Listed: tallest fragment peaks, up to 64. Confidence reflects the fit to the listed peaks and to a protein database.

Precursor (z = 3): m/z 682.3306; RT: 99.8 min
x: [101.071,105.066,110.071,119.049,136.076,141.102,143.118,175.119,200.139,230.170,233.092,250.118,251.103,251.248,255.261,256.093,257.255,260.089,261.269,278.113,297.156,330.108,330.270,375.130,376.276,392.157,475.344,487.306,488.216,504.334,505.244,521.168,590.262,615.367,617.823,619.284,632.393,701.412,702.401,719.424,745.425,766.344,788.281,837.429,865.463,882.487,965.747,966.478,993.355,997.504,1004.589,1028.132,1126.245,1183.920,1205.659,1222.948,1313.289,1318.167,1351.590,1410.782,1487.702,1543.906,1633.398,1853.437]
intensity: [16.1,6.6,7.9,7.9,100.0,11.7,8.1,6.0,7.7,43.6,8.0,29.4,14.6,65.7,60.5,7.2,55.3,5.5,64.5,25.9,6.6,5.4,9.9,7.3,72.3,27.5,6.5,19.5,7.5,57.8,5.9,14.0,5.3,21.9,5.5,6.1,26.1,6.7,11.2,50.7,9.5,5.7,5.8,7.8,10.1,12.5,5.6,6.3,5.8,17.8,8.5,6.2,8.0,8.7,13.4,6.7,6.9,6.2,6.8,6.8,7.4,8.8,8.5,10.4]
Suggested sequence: NYNLNSGDGIDYSQQK(tmt)
Estimated probability: 99%
Mods: a TMT 6/10/11-plex tag on K16
Chemical formula: C84[13C]4H134N23[15N]O32
Error: -0.0 ppm
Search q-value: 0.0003
Protein match: Uncharacterized protein (MGAL_10B018108, A0A8B6ES13)
Protein positions: 197-212
Neutral mass: 2043.970 Da
Peaks accounted for:
| m/z | ion |
|---|---|
| 136.076 | imm. Y |
| 376.276 | y1 |
| 504.334 | y2 |
| 719.424 | y4 |
| 230.170 | cleaved tag |
| 250.118 | a2 |
| 392.157 | b3 |
| 632.393 | y3 |
| 278.113 | b2 |
| 615.367 | y3-NH3 |
| 487.306 | y2-NH3 |
| 101.071 | imm. Q |
| 251.103 | internal-YS |
| 882.487 | y5 |
| 702.401 | y4-NH3 |
| 865.463 | y5-NH3 |
| 233.092 | internal-YS-H2O |
| 488.216 | b4-NH3 |
| 375.130 | b3-NH3 |
| 701.412 | y4-H2O |
| 619.284 | b5 |
| 505.244 | b4 |
| 260.089 | internal-SGD |

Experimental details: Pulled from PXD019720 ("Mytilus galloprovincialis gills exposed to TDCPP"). The sample was sourced from Mytilus galloprovincialis. Sample details: run type: fraction series; material: gills; mixed conditions: control, solvent control (acetone) and TDCPP 10 µg/L at 7 and 28 days; extract: high pH reversed-phase peptide fraction; fraction: fraction 2. Protease: trypsin. Spectra were acquired on LTQ Orbitrap Elite.